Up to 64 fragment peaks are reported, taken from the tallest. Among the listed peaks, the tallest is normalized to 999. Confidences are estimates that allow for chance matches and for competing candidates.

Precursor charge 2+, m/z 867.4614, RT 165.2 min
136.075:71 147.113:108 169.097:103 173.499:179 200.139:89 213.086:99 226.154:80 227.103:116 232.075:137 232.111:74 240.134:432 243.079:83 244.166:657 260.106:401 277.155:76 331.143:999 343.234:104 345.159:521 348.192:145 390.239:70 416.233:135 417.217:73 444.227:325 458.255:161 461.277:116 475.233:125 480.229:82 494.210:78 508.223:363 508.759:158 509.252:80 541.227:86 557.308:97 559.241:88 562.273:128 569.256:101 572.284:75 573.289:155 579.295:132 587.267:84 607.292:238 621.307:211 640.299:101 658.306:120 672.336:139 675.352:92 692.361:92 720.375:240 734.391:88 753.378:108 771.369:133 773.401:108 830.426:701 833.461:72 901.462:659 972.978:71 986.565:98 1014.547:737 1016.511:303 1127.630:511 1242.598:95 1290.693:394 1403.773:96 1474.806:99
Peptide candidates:
1) VC[+57.0215]ALYILAGTVDDVPK | confident, 99%
Modifications: carbamidomethylation on C2
Chemical formula: C78H128N18O24S
Calculated monoisotopic mass: 1732.9070 Da
Error: +0.7 ppm
Intensity explained: 67%
Backbone bonds with an ion: 12 of 15
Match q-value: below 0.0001
Measured neutral mass: 1732.908 Da
Order not shown by the fragments: V1-C2, T10-V11
Interpreted peaks:
136.075: imm(Y)
147.113: y1
226.154: y2-H2O
232.075: int. C[+57.0215]A
232.111: a2
244.166: y2
260.106: b2
277.155: int. LY
331.143: b3
343.234: y3
345.159: int. C[+57.0215]AL
348.192: int. ALY
390.239: int. LYI
416.233: a4
444.227: b4
461.277: int. ALYI
508.223: int. C[+57.0215]ALY
573.289: y5
579.295: a5
607.292: b5
720.375: b6
773.401: y7
830.426: y8
833.461: b7
901.462: y9
1014.547: y10
1127.630: y11
1290.693: y12
1403.773: y13
1474.806: y14

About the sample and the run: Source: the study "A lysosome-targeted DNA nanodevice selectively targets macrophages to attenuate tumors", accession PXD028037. Species sampled: Mus musculus. Digest: trypsin. Note that the data were acquired on Orbitrap Fusion Lumos with HCD fragmentation.